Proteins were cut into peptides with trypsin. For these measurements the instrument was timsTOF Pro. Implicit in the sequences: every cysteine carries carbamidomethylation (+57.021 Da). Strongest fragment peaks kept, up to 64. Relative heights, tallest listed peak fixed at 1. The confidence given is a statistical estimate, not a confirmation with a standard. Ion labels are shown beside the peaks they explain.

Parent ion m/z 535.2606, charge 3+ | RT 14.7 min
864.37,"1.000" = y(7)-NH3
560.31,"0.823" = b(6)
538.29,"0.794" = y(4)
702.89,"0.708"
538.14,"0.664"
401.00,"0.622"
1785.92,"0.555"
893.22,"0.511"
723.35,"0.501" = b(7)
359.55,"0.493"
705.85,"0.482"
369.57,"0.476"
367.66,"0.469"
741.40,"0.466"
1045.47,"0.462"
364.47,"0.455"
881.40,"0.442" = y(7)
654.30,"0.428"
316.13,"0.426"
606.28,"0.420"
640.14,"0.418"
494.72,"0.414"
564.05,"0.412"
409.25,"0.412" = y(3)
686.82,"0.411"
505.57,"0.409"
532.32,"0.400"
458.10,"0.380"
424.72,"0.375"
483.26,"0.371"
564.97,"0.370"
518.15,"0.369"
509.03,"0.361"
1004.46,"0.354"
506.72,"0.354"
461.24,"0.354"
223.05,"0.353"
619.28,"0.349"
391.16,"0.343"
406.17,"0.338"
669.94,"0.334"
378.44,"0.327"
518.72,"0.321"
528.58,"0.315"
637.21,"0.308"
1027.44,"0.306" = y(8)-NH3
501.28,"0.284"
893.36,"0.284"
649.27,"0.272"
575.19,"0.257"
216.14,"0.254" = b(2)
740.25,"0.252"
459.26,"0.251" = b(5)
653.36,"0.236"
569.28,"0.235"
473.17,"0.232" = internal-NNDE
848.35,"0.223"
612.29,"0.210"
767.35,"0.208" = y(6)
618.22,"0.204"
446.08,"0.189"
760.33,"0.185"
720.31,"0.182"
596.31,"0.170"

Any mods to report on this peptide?
No, nothing to report.

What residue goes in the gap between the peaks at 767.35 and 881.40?
gap=114.05; residue=asparagine (N); residue mass=114.04

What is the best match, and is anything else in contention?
{"SKVSGTYNNDEYVK": "confident, 99%"}